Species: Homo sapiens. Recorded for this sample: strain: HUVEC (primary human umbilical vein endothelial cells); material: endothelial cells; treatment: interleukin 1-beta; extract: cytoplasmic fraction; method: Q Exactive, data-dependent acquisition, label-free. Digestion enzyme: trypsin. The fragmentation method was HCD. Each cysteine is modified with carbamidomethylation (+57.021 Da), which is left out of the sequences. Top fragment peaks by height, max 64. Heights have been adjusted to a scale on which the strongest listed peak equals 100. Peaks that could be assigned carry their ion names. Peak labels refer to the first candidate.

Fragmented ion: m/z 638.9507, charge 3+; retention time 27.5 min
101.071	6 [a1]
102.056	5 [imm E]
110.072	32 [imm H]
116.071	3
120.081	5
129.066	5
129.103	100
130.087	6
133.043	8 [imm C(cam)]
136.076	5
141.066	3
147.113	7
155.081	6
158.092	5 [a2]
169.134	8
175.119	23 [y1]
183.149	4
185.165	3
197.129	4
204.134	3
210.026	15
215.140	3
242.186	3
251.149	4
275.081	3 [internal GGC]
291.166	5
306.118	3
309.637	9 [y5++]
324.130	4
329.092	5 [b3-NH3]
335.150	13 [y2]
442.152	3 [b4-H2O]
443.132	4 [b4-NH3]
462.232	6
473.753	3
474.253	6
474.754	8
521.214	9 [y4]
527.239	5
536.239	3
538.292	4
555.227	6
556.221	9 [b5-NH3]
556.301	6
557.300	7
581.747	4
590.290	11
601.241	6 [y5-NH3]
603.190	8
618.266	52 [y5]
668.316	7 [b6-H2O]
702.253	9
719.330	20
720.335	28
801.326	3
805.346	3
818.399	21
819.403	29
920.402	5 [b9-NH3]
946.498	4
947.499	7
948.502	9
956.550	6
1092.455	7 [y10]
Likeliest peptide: QGCNLLHGGCTVPGECR (confidence 0.90)
Monoisotopic mass: 1913.8295 Da
Matched intensity: 34%
Taxon: Homo sapiens
Order taken from the database: Q1-H7, G8-V12, G14-E15